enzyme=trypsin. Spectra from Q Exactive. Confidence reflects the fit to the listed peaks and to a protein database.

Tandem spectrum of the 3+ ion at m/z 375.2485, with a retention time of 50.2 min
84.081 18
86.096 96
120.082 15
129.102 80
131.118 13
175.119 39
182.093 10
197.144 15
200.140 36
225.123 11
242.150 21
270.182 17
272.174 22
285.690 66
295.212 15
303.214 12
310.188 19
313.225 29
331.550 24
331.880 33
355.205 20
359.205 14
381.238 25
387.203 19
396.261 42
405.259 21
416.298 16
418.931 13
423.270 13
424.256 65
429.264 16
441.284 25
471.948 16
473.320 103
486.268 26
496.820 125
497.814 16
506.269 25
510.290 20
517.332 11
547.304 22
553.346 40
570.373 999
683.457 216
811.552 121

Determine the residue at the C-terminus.
R, that is, arginine.

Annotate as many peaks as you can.
y1 (175.119); y2 (303.214); y3 (416.298); y4 (473.320); y5 (570.373); y5²⁺ (285.690); y6 (683.457); y7 (811.552); b2 (242.150); b4 (441.284); y3-NH3²⁺ (200.140); y5-NH3 (553.346); b2-NH3 (225.123); b4-H2O (423.270); b4-NH3 (424.256); internal AKI (313.225); internal KIPG (396.261); imm. K-NH3 (84.081); imm. L/I (86.096)

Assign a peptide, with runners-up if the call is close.
IQAKIPGLKR
P(correct): 99%

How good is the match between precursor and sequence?
The theoretical m/z is 375.2485, which gives an error of 0.0 ppm.